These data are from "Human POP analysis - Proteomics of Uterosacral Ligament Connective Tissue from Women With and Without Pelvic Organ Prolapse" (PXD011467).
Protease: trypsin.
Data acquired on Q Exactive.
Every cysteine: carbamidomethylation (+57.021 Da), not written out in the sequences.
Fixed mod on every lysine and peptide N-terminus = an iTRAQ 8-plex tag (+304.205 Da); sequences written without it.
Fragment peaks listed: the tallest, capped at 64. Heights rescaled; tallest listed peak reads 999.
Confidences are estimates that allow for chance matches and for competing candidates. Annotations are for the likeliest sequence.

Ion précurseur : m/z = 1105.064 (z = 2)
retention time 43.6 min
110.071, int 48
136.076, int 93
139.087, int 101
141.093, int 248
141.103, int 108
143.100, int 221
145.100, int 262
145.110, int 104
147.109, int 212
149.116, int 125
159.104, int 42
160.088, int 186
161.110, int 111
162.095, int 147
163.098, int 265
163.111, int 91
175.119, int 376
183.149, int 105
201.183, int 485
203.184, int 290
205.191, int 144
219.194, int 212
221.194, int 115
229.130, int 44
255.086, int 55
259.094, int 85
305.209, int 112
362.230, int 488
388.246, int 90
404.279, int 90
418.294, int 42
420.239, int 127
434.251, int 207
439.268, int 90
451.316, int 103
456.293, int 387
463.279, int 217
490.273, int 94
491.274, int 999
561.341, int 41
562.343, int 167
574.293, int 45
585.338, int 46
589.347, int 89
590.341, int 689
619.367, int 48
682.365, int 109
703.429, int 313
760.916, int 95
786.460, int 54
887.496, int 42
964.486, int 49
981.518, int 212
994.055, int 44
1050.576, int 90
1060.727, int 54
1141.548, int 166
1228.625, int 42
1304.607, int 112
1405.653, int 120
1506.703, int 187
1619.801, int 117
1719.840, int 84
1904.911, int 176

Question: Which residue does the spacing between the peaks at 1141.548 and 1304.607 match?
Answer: The step is 163.059; tyrosine (Y) has residue mass 163.063 and matches it.

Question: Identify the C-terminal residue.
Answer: The residue is arginine (R).

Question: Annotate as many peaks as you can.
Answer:
491.274  b2
590.341  b3
362.230  b1
456.293  y4
175.119  y1
703.429  b4
463.279  a2
981.518  y9
1506.703  y13
562.343  a3
1141.548  y10
1405.653  y12
1619.801  y14
1304.607  y11
682.365  y6-NH3
136.076  Imm-Y
1050.576  b7-H2O
439.268  y4-NH3
786.460  b5-H2O
964.486  y9-NH3
585.338  y5
229.130  y2-NH3
1228.625  b8

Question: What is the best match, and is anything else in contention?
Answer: GEVITTYCPANNEPIAR
ID confidence: 0.99

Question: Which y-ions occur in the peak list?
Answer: y1, y4, y5, y9, y10, y11, y12, y13 and y14.

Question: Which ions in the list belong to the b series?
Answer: b1, b2, b3, b4 and b8.

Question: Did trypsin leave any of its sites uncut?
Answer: Missed sites: 0.

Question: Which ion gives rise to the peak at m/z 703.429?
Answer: The signal at m/z 703.429 corresponds to b4, namely the first 4 residues (GEVI), charge 1+.